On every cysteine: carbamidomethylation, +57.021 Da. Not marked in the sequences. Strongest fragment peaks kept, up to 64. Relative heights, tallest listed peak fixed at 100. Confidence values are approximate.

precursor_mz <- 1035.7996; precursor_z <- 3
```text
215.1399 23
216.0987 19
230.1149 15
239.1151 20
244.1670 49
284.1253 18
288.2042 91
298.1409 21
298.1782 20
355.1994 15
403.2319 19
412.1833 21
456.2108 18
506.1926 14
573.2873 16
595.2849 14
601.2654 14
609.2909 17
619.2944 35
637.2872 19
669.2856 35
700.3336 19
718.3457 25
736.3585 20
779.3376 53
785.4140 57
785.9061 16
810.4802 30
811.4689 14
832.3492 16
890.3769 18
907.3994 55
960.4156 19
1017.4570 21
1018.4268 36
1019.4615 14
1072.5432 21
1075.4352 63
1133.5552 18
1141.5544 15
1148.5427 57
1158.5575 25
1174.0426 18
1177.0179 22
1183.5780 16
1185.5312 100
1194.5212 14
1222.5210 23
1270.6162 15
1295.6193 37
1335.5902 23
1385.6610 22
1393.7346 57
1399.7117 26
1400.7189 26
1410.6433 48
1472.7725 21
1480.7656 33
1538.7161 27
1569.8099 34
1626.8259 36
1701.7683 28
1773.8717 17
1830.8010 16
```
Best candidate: YDGSTIVPGEQGAEYQDFIQQCTDDIR [99%]
Modified residues: only the fixed ones
Calculated monoisotopic mass: 3104.3669 Da
Error: +3.2 ppm
Intensity explained: 46%
Cleavages seen: 14 of 26
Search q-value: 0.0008
Order taken from the database: Y1-G3, S4-I6, P8-E10, Q11-A13, I19-Q20, C22-D24, I26-R27
Peaks accounted for: 215.1399 (internal TI) | 284.1253 (internal PGE) | 288.2042 (y2) | 403.2319 (y3) | 412.1833 (internal PGEQ) | 506.1926 (b5-H2O) | 609.2909 (a6) | 637.2872 (b6) | 718.3457 (b7-H2O) | 736.3585 (b7) | 779.3376 (y6) | 890.3769 (y7-NH3) | 907.3994 (y7) | 1017.4570 (y8-H2O) | 1018.4268 (y8-NH3) | 1019.4615 (b10) | 1148.5427 (y9) | 1177.0179 (y20-NH3++) | 1185.5312 (y20++) | 1295.6193 (y10) | 1385.6610 (y24++) | 1410.6433 (y11) | 1538.7161 (y12) | 1701.7683 (y13) | 1830.8010 (y14)

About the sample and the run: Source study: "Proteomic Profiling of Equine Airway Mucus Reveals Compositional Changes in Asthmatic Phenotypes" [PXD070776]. Sample from Equus caballus. Experimental condition: material: airway mucus from bronchoalveolar lavage fluid; extract: Alcian Blue precipitated mucus pellet, FASP tryptic digest. Proteins were subjected to digestion with trypsin. Which instrument and fragmentation? Q Exactive HF and HCD.